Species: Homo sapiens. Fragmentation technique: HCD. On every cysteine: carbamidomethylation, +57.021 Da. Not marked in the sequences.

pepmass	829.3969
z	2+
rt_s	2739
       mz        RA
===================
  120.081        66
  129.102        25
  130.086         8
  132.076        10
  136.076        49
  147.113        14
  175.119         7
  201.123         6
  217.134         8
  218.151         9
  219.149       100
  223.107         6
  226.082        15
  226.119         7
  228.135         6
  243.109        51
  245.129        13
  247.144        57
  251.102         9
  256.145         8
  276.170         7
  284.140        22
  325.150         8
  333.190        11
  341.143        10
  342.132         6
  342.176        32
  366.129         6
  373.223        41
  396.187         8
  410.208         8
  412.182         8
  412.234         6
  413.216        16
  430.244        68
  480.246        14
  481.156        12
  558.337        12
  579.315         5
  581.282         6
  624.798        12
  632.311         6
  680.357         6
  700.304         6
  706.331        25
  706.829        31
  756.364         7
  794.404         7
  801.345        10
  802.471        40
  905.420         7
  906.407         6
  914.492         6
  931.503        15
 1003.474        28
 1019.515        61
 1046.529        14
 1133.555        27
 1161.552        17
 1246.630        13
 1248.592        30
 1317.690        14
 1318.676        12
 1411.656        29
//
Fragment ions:
m/z 147.11: y1
m/z 333.19: y2
m/z 430.24: y3
m/z 558.34: y4
m/z 802.47: y6
m/z 931.50: y7
m/z 1046.53: y8
m/z 1161.55: y9
m/z 581.28: y9²⁺
m/z 1248.59: y10
m/z 624.80: y10²⁺
m/z 1411.66: y11
m/z 706.33: y11²⁺
m/z 247.14: b2
m/z 410.21: b3
m/z 129.10: y1-H2O
m/z 130.09: y1-NH3
m/z 412.23: y3-H2O
m/z 413.22: y3-NH3
m/z 219.15: a2
m/z 217.13: int. PF-CO
m/z 223.11: int. YS-CO
m/z 245.13: int. PF
m/z 251.10: int. YS
m/z 256.15: int. PW-CO
m/z 276.17: int. FK
m/z 284.14: int. PW
m/z 342.13: int. DEP
m/z 366.13: int. YSD
m/z 373.22: int. PFK
m/z 481.16: int. YSDD
m/z 120.08: imm(F)
m/z 136.08: imm(Y)
m/z 706.83: y11²⁺ iso1
Candidates, best first:
1) FVYSDDEPFKPWK | very high
Elemental formula: C81H108N16O22
Explained intensity: 66%
Bonds covered: 10 of 12
Source protein: DNA dC->dU-editing enzyme APOBEC-3D (APOBEC3D, Q96AK3)
Measured neutral mass: 1656.779 Da
Residues whose order the peaks leave open: F1-V2, P8-F9